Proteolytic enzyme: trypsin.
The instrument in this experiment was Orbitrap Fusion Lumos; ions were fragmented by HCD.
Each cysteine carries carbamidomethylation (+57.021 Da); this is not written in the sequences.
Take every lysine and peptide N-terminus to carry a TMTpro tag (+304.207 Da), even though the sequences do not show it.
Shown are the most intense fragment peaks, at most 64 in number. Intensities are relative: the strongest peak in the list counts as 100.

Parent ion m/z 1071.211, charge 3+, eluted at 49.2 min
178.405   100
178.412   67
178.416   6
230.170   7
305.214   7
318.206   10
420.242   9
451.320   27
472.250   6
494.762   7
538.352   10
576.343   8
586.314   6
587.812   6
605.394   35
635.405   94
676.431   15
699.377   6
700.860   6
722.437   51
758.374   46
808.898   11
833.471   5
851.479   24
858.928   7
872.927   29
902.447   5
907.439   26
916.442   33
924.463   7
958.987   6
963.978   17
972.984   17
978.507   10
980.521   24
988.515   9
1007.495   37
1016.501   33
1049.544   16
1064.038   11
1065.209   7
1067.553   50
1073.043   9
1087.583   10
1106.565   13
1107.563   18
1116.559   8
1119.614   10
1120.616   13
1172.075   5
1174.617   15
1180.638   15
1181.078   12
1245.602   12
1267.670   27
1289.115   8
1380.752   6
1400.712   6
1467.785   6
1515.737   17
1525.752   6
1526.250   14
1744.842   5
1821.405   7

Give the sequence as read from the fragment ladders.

The neutral mass is 3210.611 Da for the 3+ precursor at m/z 1071.211.

y series read C-terminus first; origin at water plus a proton (19.018):
y1 451.320: +432.302 = K(+304.21)
y2 538.352: +87.032 = S
y3 635.405: +97.053 = P
y4 722.437: +87.032 = S
y5 851.479: +129.042 = E
y6 980.521: +129.042 = E
y7 1067.553: +87.032 = S
y8 1180.638: +113.085 = L/I
y9 1267.670: +87.032 = S
y10 1380.752: +113.082 = L/I
y11 1467.785: +87.033 = S
Delta (MH+ - last y): 1743.83 = a gap of unknown composition

The b series goes from the N-terminus, and its starting value is a proton (1.007):
b1 420.242: +419.235 = D with the terminal +304.21
b2 576.343: +156.101 = R
b ion 988.515: +412.172 = a gap of unknown composition
b ion 1087.583: +99.068 = V
b ion 1174.617: +87.034 = S
b ion 1400.712: +226.095 = possibly E + P (order not shown)
b ion 1515.737: +115.025 = D
b ion 1744.842: +229.105 = possibly Q + T (order not shown)

Partial sequence: DR{412.172}VS{226.095}D{229.105}SLSLSEESPSK. Each L may be isoleucine.

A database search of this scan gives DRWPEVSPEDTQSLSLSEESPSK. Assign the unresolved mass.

The gap of 412.172 is WPE, calculated 412.175.
The gap of 226.095 is PE, calculated 226.095.
The gap of 229.105 is TQ, calculated 229.106.
The peptide's calculated mass is 3210.618 Da.

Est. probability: 0.99
Ion assignments: 451.320 y1, 538.352 y2, 635.405 y3, 318.206 y3²⁺, 722.437 y4, 851.479 y5, 980.521 y6, 1067.553 y7, 1180.638 y8, 1267.670 y9, 1380.752 y10, 1467.785 y11, 420.242 b1, 576.343 b2, 988.515 b5, 494.762 b5²⁺, 1087.583 b6, 1174.617 b7, 587.812 b7²⁺, 1400.712 b9, 700.860 b9²⁺, 1515.737 b10, 758.374 b10²⁺, 808.898 b11²⁺, 1744.842 b12, 872.927 b12²⁺, 916.442 b13²⁺, 972.984 b14²⁺, 1016.501 b15²⁺, 1073.043 b16²⁺, 1116.559 b17²⁺, 1181.078 b18²⁺, 1245.602 b19²⁺, 1289.115 b20²⁺, 833.471 y5-H2O, 1049.544 y7-H2O, 907.439 b13-H2O²⁺, 963.978 b14-H2O²⁺, 1007.495 b15-H2O²⁺, 1064.038 b16-H2O²⁺, 1107.563 b17-H2O²⁺, 1172.075 b18-H2O²⁺, 1065.209 prec-H2O³⁺, 305.214 cleaved tag